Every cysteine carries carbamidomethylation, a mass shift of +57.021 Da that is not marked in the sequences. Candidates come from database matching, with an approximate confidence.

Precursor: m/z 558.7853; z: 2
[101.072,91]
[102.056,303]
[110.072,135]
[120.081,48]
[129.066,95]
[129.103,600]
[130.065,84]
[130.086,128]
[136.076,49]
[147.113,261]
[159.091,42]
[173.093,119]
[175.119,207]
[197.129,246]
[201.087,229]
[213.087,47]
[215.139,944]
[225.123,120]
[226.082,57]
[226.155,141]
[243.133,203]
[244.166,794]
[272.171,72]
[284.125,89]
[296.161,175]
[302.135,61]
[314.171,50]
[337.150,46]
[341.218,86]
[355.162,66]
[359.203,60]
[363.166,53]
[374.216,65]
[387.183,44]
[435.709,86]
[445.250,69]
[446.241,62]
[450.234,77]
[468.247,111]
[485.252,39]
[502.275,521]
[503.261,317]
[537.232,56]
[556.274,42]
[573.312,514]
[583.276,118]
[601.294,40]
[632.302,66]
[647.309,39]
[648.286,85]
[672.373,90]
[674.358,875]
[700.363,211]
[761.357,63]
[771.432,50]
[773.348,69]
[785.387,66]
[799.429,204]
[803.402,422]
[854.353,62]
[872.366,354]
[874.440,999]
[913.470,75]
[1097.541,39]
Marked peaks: 175.119 -> y1 | 374.216 -> y3 | 445.250 -> y4 | 502.275 -> y5 | 573.312 -> y6 | 674.358 -> y7 | 803.402 -> y8 | 874.440 -> y9 | 243.133 -> b2 | 314.171 -> b3 | 485.252 -> y5-NH3 | 785.387 -> y8-H2O | 225.123 -> b2-H2O | 296.161 -> b3-H2O | 102.056 -> a1 | 215.139 -> a2 | 129.066 -> internal-AG | 173.093 -> internal-TA | 201.087 -> internal-AE | 284.125 -> internal-AET-H2O | 302.135 -> internal-AET | 101.072 -> imm Q
Suggested sequence: EIAETAGAQAR [0.99]
Modified residues: none | Chemical formula: C45H77N15O18 | Bonds covered: 8 of 10 | From protein: ADP-ribosylation factor GTPase activating protein 1, putative (Tb11.01.6060, Q381Z1) | Protein's organism: Trypanosoma brucei | Observed mass: 1115.556 Da | Order taken from the database: E1-I2, Q9-A10

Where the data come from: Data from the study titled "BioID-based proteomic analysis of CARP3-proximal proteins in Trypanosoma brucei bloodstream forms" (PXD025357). The analysed material came from Trypanosoma brucei. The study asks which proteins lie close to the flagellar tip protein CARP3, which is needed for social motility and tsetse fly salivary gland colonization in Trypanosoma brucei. Sample conditions: material: cells; time: bloodstream form. The peptides result from digestion with trypsin. These spectra were measured on Q Exactive. Fragments with a clear isotope pattern were recalculated as singly charged ions.